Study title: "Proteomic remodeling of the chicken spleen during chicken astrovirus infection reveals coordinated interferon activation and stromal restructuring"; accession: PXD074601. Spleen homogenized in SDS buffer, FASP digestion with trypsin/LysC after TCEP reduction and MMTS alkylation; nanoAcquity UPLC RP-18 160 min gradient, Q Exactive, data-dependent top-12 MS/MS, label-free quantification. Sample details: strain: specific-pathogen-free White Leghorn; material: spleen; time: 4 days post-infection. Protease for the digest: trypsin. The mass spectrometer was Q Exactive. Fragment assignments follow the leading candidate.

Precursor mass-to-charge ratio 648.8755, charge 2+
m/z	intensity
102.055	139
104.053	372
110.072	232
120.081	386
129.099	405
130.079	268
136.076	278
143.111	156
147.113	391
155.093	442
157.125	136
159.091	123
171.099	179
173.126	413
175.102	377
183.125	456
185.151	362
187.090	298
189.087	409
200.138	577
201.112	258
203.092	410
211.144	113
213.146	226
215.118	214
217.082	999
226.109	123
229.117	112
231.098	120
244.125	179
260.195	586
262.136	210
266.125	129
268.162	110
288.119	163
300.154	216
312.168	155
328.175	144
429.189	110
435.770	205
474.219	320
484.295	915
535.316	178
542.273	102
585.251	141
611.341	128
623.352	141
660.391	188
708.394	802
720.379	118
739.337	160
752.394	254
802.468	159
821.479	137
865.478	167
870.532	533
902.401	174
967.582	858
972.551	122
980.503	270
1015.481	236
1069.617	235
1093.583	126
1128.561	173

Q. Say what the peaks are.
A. 147.113 is y1 | 260.195 is y2 | 660.391 is y6 | 870.532 is y8 | 435.770 is y8++ | 967.582 is y9 | 484.295 is y9++ | 217.082 is b2 | 189.087 is a2 | 300.154 is int(LAD) | 611.341 is int(PLTLAD) | 102.055 is imm(E)

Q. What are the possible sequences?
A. SELPPLTLADIK, 0.99

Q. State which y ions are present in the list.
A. y1, y2, y6, y8 and y9.

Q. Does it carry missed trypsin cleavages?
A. No.